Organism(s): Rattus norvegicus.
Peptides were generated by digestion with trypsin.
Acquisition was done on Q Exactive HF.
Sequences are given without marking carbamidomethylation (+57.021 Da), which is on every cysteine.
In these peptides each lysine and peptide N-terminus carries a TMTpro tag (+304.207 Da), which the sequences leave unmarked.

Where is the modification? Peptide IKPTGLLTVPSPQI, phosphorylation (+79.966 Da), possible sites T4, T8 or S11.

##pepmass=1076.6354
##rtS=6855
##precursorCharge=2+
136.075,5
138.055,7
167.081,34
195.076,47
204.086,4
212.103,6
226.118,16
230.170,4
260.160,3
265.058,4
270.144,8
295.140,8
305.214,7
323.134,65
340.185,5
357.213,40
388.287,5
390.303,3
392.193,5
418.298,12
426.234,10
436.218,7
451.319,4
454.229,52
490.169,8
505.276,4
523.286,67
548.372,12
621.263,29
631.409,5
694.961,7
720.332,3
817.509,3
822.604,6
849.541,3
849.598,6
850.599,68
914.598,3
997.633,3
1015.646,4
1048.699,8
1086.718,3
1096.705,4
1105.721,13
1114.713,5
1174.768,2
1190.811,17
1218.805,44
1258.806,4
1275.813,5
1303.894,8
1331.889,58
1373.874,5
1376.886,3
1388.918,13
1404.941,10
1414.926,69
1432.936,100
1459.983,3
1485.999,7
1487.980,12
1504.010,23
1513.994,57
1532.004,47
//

The modified site is S11, giving IKPTGLLTVPS[Phospho]PQI. With the modification on S11 there is a fit to y(5) at 621.263, b(8) at 1432.936 and b(9) at 1532.004; with it on T8 there is not. With the modification on S11 there is a fit to b(7) at 1331.889, b(8) at 1432.936 and b(9) at 1532.004; with it on T4 there is not.

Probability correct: 99%
Marked peaks: 226.118 is int(PQ), 260.160 is y(2), 265.058 is int(PS[Phospho]), 305.214 is tag ion, 340.185 is y(3)-NH3, 357.213 is y(3), 390.303 is a(1), 418.298 is b(1), 426.234 is y(4)-H3PO4, 490.169 is int(PS[Phospho]PQ), 523.286 is y(5)-H3PO4, 621.263 is y(5), 631.409 is int(KPT), 720.332 is y(6), 822.604 is a(2), 849.541 is b(11)-H3PO4(2+), 850.599 is b(2), 1048.699 is b(4), 1105.721 is b(5), 1190.811 is a(6), 1218.805 is b(6), 1303.894 is a(7), 1331.889 is b(7), 1404.941 is a(8), 1414.926 is b(8)-H2O, 1432.936 is b(8), 1504.010 is a(9), 1513.994 is b(9)-H2O, 1532.004 is b(9)